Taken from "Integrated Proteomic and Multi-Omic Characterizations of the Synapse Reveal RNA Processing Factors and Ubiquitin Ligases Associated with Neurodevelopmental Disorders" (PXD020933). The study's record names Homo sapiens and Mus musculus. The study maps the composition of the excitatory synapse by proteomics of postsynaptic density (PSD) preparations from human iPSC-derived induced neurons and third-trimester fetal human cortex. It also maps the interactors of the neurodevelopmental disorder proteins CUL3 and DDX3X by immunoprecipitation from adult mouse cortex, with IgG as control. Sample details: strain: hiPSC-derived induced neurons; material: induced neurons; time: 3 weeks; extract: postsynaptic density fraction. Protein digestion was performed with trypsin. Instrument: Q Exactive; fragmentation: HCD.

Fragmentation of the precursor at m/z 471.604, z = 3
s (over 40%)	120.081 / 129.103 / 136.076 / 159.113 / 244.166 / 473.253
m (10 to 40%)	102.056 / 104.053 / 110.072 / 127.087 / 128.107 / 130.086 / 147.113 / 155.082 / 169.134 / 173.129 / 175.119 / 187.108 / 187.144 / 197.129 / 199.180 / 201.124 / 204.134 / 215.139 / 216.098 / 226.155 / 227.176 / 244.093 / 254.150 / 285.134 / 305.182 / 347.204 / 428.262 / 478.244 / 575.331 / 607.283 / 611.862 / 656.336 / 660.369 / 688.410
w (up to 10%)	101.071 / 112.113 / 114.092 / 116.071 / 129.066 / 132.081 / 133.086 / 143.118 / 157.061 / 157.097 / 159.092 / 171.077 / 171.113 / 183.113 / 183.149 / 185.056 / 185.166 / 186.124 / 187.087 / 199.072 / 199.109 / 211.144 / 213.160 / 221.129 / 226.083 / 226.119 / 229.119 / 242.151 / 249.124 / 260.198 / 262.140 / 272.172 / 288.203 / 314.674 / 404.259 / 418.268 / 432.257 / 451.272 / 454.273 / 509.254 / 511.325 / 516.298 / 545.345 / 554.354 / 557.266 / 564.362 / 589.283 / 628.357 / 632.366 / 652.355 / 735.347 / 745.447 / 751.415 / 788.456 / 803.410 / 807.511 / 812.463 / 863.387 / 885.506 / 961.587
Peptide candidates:
1) LLGLNELDDLLGK, 90%
Formula: C63H109N15O21 | Calculated mass: 1411.7922 Da | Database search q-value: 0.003 | Order not shown by the fragments: G3-N5, E6-L10
Peak identities: Imm-E = 102.06; y1-H2O = 129.10; y1-NH3 = 130.09; y1 = 147.11; y3++ = 159.11; y2-H2O = 186.12; y2-NH3 = 187.11; a2 = 199.18; y2 = 204.13; b2 = 227.18; b5 = 511.33
Probable second peptide in the scan: DGVREVFEMATR, 3+, precursor 470.57. Ions: y1 = 175.12; y3 = 347.20; y4 = 478.24; b5 = 557.27; y5 = 607.28; b6 = 656.34; b7 = 803.41